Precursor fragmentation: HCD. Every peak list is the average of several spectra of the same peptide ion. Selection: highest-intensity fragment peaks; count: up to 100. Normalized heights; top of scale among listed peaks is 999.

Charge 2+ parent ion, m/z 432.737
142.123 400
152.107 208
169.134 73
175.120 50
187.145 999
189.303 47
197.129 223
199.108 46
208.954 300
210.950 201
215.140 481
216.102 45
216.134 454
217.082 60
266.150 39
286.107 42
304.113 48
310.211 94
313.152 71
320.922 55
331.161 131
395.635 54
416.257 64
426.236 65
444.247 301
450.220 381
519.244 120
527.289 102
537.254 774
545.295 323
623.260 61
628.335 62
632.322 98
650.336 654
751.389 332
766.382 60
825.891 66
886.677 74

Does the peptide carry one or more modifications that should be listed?
The answer is no.

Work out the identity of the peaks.
y4 450.220
y5 537.254
y6 650.336
y7 751.389
b2 215.140
y3-H2O 304.113
y5-H2O 519.244
y6-H2O 632.322
b2-H2O 197.129
b3-H2O 310.211
a2 187.145
int SK 216.134
int DT 217.082
int SKD-H2O 313.152
int SKD 331.161
int ISKD 444.247

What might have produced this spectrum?
* LTISKDTS, probability 99%

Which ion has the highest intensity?
The ion a2 accounts for m/z 187.145: the first 2 residues (LT), charge 1+, minus CO.

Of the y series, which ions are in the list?
y4, y5, y6 and y7.

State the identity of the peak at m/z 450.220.
The peak at m/z 450.220 is assigned to y4, which represents the last 4 residues (KDTS), charge 1+.

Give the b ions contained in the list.
b2.